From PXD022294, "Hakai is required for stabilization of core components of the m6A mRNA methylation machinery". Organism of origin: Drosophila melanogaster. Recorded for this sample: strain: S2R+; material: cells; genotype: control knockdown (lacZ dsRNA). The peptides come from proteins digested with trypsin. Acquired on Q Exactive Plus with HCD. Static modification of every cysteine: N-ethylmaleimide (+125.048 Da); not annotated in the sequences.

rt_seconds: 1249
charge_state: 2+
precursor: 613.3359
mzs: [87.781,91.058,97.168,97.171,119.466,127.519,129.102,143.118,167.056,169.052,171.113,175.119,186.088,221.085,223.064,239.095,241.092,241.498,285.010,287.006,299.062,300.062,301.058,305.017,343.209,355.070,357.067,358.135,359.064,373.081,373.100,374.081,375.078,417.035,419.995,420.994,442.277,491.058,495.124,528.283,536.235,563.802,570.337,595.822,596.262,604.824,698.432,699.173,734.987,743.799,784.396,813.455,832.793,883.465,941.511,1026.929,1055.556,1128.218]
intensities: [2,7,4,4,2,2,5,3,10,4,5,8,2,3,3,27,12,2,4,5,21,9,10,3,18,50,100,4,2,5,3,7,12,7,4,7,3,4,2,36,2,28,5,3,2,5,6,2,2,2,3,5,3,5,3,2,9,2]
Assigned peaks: {"175.119": "y1+", "343.209": "y3+", "442.277": "y4+", "570.337": "y5+", "698.432": "y6+", "813.455": "y7+", "941.511": "y8+", "1055.556": "y10+", "528.283": "y10++", "563.802": "y11++", "171.113": "b2+", "784.396": "b8+", "883.465": "b9+", "143.118": "a2+", "604.824": "precursor-NH3++", "186.088": "int(AGG)", "358.135": "int(GGQD)"}
Sequence: VAGGQDKQVPAR
Est. probability: 99%
PTMs: none | Chemical formula: C51H88N18O17 | Calculated monoisotopic mass: 1224.6575 Da | Precursor mass error: -0.2 ppm | Matched intensity: 29% | Stretches of unproven order: P10-A11